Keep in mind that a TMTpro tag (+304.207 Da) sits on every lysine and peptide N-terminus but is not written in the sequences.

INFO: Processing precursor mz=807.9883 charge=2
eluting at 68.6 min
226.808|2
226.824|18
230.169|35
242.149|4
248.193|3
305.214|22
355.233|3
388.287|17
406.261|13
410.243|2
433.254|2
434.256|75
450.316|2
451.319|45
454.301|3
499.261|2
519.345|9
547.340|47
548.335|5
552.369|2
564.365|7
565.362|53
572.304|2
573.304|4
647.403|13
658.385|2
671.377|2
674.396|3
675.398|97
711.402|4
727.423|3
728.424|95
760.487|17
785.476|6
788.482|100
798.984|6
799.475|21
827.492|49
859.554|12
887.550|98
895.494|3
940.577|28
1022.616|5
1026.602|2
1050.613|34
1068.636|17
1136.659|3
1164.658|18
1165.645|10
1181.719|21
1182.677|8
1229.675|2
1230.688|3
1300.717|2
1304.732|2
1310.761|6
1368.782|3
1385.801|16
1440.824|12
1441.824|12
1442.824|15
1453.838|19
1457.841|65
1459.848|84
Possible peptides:
1. ELQLVYNK (prob. 0.99)
Modified residues: only the fixed ones; Monoisotopic mass: 1613.9638 Da; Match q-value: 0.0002; Observed mass: 1613.962 Da; Order taken from the database: none
Peaks accounted for:
b4: 788.482
b5: 887.550
b3: 675.398
y3: 728.424
b1: 434.256
y2: 565.362
y4: 827.492
b2: 547.340
y1: 451.319
b6: 1050.613
y5: 940.577
cleaved tag: 305.214
y7: 1181.719
prec-NH3++: 799.475
b7: 1164.658
a4: 760.487
y6: 1068.636
a3: 647.403
a1: 406.261
a5: 859.554
a2: 519.345
prec-H2O++: 798.984
y2-NH3: 548.335
a6: 1022.616
int(LQ): 242.149
y3-NH3: 711.402
a7: 1136.659
int(LQL): 355.233
int(LQLV): 454.301

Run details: The proteins underwent trypsin digestion. The peptides were measured on Orbitrap Fusion Lumos.